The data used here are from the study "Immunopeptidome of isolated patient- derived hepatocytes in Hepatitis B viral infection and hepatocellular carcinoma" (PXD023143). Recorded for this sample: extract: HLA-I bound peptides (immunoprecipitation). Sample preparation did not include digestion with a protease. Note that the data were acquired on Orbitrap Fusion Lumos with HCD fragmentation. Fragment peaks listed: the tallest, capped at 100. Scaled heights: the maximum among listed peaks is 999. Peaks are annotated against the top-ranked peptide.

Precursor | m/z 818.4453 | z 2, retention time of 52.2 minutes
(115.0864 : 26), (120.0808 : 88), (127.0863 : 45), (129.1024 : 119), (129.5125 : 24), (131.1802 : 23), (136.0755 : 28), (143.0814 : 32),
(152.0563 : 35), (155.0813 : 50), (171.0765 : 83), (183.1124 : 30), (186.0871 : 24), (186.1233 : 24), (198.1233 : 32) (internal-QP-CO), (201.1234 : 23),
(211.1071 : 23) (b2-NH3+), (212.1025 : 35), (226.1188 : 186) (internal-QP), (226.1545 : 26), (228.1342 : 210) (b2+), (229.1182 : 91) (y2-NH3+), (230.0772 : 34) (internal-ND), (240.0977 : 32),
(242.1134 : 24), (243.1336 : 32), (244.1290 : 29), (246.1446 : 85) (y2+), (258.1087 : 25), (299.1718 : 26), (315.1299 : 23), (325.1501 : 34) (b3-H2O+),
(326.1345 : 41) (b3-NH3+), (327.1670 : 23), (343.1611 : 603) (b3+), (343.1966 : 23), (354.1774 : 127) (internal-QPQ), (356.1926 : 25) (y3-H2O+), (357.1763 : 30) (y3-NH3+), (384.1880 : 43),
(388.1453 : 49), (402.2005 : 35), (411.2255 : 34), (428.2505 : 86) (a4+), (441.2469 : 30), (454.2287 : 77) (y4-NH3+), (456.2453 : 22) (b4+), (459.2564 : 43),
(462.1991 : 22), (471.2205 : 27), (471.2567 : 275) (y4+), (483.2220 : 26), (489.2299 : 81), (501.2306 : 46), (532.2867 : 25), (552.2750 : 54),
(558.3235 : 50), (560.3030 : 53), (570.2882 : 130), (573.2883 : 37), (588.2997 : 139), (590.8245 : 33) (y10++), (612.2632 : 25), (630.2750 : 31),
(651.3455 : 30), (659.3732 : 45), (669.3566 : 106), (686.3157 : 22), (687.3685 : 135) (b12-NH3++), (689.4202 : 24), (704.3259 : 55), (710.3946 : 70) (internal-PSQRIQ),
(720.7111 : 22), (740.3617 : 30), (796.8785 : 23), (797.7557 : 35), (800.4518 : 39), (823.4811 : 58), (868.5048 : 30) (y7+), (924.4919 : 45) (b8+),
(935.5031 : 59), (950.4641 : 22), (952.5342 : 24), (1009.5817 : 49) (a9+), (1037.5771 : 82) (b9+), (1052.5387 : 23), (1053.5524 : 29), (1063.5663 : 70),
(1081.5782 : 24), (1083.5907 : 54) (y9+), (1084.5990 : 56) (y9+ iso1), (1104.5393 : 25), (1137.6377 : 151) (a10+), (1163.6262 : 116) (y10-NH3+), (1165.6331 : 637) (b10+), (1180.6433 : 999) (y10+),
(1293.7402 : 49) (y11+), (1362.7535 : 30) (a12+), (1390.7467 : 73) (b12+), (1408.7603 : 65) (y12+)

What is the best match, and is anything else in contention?
1. LNDLPSQRIQPQQV, secure, 99%

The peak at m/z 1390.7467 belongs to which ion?
The signal at m/z 1390.7467 corresponds to b12+, namely the first 12 residues (LNDLPSQRIQPQ), charge 1+.

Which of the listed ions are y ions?
y2, y4, y7, y9, y10, y11 and y12.

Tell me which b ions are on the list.
b2, b3, b4, b8, b9, b10 and b12.